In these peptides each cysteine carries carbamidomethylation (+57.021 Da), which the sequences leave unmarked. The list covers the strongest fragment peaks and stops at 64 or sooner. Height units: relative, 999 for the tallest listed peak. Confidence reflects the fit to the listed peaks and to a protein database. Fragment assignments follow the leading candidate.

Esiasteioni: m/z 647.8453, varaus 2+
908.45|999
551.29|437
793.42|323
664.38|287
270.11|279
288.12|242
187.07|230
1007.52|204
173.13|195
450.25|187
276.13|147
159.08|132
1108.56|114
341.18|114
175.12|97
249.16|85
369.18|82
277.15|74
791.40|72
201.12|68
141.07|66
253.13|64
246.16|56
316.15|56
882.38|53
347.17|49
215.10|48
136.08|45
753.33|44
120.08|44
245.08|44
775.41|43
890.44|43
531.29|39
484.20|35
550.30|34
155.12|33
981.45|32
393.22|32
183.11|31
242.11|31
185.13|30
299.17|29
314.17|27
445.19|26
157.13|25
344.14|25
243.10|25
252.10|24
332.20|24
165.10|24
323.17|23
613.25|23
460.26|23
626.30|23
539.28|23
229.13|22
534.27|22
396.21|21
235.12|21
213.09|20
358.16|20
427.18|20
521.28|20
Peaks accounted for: 253.13 [y2 +PH], 550.30 [y5 +PSL], 791.40 [y8 +PGS], 396.21 [y8²⁺], 277.15 [b2 +LY], 235.12 [y2-H2O], 249.16 [a2], 136.08 [Y immonium]
Proposed peptides:
1. LYLNPGSPSLPH (40%)
Measured neutral mass: 1293.676 Da

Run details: Sample from Moorella thermoacetica ATCC 39073. Conditions of this sample: strain: ATCC 39073. Digestion: trypsin. Instrument and fragmentation method: Orbitrap Fusion Lumos, HCD.